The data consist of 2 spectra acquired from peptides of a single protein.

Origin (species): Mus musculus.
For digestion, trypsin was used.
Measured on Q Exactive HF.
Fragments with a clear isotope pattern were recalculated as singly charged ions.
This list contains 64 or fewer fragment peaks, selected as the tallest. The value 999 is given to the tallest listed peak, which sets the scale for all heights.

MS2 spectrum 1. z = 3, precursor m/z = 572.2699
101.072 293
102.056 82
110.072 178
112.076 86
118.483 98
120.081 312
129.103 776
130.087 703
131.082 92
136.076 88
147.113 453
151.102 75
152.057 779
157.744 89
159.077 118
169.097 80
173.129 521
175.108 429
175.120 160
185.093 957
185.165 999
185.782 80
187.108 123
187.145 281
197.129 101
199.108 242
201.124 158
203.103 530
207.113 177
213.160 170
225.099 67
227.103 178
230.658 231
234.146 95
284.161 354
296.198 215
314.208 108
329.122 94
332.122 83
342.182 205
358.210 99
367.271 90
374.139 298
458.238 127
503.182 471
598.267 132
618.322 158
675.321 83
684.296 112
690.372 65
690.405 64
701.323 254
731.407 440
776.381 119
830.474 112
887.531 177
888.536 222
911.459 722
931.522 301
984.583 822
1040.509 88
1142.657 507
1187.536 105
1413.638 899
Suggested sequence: TTVPEM(+15.99)EPLQDSHSK (high)
Marked peaks:
| m/z | ion |
|---|---|
| 101.072 | Q immonium |
| 102.056 | E immonium |
| 110.072 | H immonium |
| 129.103 | y1-H2O |
| 130.087 | y1-NH3 |
| 147.113 | y1 |
| 175.108 | a2 |
| 185.093 | b2-H2O |
| 203.103 | b2 |
| 234.146 | y2 |
| 284.161 | b3-H2O |
| 374.139 | PEM(+15.99) internal |
| 458.238 | y4 |
| 503.182 | PEM(+15.99)E internal |
| 684.296 | y6-NH3 |
| 701.323 | y6 |
| 911.459 | y8 |
| 1040.509 | y9 |
| 1187.536 | y10 |
| 1413.638 | y12 |

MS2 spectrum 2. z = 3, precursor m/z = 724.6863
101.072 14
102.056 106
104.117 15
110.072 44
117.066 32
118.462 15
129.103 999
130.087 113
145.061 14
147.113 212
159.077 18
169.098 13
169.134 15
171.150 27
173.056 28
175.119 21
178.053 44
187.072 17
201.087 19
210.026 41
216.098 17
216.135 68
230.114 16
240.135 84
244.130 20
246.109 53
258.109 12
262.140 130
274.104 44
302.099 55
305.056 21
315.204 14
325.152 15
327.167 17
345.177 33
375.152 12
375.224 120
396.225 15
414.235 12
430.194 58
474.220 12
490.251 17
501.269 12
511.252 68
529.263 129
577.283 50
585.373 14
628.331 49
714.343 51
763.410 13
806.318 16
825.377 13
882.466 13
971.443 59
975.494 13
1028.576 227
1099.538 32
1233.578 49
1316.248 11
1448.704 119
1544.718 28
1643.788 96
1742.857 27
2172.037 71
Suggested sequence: DGEKVVTESQKEQHSDLDK (high)
Marked peaks:
| m/z | ion |
|---|---|
| 101.072 | Q immonium |
| 102.056 | E immonium |
| 110.072 | H immonium |
| 129.103 | y1-H2O |
| 130.087 | y1-NH3 |
| 145.061 | a2 |
| 147.113 | y1 |
| 173.056 | b2 |
| 244.130 | y2-H2O |
| 262.140 | y2 |
| 274.104 | a3 |
| 302.099 | b3 |
| 375.224 | y3 |
| 414.235 | GEKV internal |
| 430.194 | b4 |
| 490.251 | y4 |
| 501.269 | a5 |
| 511.252 | b5-H2O |
| 529.263 | b5 |
| 577.283 | y5 |
| 628.331 | b6 |
| 714.343 | y6 |
| 825.377 | y7-NH3 |
| 971.443 | y8 |
| 1099.538 | y9 |
| 1544.718 | y13 |
| 1643.788 | y14 |
| 1742.857 | y15 |
| 2172.037 | p |

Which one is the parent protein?
Peripherin (Prph, P15331).

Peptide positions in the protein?
TTVPEMEPLQDSHSK (425-439), DGEKVVTESQKEQHSDLDK (451-469).

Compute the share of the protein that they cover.
They account for 34 of the protein's 475 residues (7%).